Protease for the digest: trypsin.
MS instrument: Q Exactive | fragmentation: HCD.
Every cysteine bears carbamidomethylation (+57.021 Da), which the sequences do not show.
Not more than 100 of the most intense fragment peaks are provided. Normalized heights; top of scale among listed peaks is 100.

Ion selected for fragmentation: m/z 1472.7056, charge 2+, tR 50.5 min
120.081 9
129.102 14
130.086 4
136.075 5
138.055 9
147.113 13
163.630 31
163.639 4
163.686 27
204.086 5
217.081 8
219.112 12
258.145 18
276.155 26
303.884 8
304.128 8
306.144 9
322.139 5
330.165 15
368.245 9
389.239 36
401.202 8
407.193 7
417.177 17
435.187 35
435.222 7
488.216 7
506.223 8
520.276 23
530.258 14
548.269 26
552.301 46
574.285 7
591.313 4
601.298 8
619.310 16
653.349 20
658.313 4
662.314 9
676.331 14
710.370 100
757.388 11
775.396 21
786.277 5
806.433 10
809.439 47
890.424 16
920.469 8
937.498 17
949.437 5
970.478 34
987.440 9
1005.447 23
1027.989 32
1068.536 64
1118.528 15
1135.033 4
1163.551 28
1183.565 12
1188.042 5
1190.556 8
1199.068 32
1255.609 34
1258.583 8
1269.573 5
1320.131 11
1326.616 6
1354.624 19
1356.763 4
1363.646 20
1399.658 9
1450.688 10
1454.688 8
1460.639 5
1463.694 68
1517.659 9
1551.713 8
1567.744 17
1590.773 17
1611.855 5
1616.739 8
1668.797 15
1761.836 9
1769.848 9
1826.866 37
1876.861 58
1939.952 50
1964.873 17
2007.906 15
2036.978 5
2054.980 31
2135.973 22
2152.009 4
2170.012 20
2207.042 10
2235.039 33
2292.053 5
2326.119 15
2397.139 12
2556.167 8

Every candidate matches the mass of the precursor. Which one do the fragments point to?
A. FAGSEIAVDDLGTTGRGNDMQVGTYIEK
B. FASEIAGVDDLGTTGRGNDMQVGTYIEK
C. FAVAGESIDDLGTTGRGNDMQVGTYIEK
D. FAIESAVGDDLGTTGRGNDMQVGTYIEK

Option B: FASEIAGVDDLGTTGRGNDMQVGTYIEK. b and y ions matched in the spectrum: 37 for A, 46 for B, 36 for C and 41 for D.

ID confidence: firm
Assignments: {"147.113": "y1", "276.155": "y2", "389.239": "y3", "552.301": "y4", "653.349": "y5", "710.370": "y6", "809.439": "y7", "937.498": "y8", "1068.536": "y9", "1183.565": "y10", "1354.624": "y12", "1567.744": "y14", "1668.797": "y15", "1769.848": "y16", "1826.866": "y17", "1939.952": "y18", "970.478": "y18^2+", "2054.980": "y19", "1027.989": "y19^2+", "2170.012": "y20", "1135.033": "y21^2+", "1163.551": "y22^2+", "2397.139": "y23", "1199.068": "y23^2+", "1255.609": "y24^2+", "1320.131": "y25^2+", "1363.646": "y26^2+", "219.112": "b2", "306.144": "b3", "435.187": "b4", "548.269": "b5", "619.310": "b6", "676.331": "b7", "775.396": "b8", "890.424": "b9", "1005.447": "b10", "1118.528": "b11", "1590.773": "b16", "1761.836": "b18", "1876.861": "b19", "2007.906": "b20", "2135.973": "b21", "2235.039": "b22", "2292.053": "b23", "2556.167": "b25", "1399.658": "b27^2+", "129.102": "y1-H2O", "130.086": "y1-NH3", "258.145": "y2-H2O", "920.469": "y8-NH3", "2036.978": "y19-H2O", "2152.009": "y20-H2O", "1190.556": "y23-NH3^2+", "417.177": "b4-H2O", "530.258": "b5-H2O", "601.298": "b6-H2O", "658.313": "b7-H2O", "757.388": "b8-H2O", "987.440": "b10-H2O", "1258.583": "b13-H2O", "1188.042": "b24-H2O^2+", "1269.573": "b25-H2O^2+", "1326.616": "b26-NH3^2+", "407.193": "a4", "520.276": "a5", "591.313": "a6", "2207.042": "a22", "1463.694": "prec-H2O^2+", "217.081": "int. SE", "304.128": "int. GTY-H2O", "322.139": "int. GTY", "330.165": "int. SEI", "401.202": "int. ASEI", "435.222": "int. GTYI", "120.081": "imm F", "136.075": "imm Y"}